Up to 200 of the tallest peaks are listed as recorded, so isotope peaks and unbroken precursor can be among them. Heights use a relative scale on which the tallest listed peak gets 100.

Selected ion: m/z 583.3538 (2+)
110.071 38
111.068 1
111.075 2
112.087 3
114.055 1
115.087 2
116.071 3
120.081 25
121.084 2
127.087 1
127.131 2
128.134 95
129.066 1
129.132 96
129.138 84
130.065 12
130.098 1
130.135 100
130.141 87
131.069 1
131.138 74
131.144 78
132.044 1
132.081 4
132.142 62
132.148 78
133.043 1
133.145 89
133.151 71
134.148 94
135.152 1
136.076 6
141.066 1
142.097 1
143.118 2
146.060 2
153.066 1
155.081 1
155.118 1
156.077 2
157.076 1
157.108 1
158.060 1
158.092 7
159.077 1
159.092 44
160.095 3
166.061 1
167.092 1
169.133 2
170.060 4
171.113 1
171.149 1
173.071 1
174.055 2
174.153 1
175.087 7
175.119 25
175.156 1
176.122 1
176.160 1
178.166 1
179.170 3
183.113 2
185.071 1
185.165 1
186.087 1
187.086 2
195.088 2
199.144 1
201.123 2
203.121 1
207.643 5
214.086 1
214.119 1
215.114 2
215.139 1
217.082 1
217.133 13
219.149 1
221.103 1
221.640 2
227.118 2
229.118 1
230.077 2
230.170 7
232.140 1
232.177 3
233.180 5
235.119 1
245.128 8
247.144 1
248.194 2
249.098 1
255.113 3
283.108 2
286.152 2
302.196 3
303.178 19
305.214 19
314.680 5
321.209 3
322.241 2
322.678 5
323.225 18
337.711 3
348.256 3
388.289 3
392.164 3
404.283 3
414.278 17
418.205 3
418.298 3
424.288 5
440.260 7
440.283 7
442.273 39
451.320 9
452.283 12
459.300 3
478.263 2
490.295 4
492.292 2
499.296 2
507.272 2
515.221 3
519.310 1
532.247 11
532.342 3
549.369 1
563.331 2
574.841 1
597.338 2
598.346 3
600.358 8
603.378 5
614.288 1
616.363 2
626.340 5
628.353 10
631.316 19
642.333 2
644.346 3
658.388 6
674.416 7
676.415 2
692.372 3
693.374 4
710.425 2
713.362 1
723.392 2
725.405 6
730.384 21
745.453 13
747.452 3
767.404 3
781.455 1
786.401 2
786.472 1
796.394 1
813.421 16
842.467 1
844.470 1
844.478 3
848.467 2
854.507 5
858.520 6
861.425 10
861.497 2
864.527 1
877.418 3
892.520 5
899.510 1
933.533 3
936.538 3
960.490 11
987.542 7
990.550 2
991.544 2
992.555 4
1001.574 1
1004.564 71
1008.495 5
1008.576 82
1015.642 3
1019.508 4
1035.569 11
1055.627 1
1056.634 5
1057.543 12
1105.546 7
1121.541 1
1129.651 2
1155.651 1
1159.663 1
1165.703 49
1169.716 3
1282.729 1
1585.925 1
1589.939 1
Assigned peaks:
175.119 → y1 +R
492.292 → y4 +AFV
563.331 → y5 +A
676.415 → y6 +L
747.452 → y7 +A
490.295 → b2 +[+304.2071]-NA
603.378 → b3 +L
674.416 → b4 +A
745.453 → b5 +A
892.520 → b6 +F
157.108 → y1-18
158.092 → y1-17
864.527 → a6
574.841 → prec-17^2
1165.703 → prec
112.087 → imm(R-17)
120.081 → imm(F)
305.214 → intact tag
127.131 → reporter
128.134 → reporter
129.132 → reporter
129.138 → reporter
130.135 → reporter
130.141 → reporter
131.138 → reporter
131.144 → reporter
132.142 → reporter
132.148 → reporter
133.145 → reporter
133.151 → reporter
134.148 → reporter
135.152 → reporter
121.084 → imm(F) 13C
176.122 → y1 13C
Candidates:
1. [+304.2071]-NALAAFVR 0.90
PTMs: a TMTpro tag on the N-terminus; Formula: C47[13C]7H89N13[15N]2O13; Calculated mass: 1164.6940 Da; Backbone bonds with an ion: 7 of 7; Protein: Dihydroxyacetone phosphate acyltransferase (Gnpat, Q9ES71); Location: 628-635; Species: Rattus norvegicus; Precursor neutral mass: 1164.693 Da; Residues whose order the peaks leave open: none

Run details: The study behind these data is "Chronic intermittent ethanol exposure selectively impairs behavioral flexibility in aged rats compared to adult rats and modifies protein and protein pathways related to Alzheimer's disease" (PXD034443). This one is from Rattus norvegicus. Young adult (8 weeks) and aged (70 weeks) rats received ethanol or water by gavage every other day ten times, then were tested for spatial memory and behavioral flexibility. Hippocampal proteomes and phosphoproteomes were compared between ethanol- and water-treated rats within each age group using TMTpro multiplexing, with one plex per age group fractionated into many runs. Sample details: material: hippocampus; time: aged (70 weeks old at start); tmt mix: ethanol gavage and water gavage rats; fraction: 15. The proteins had been digested by trypsin. Acquisition instrument: Q Exactive HF.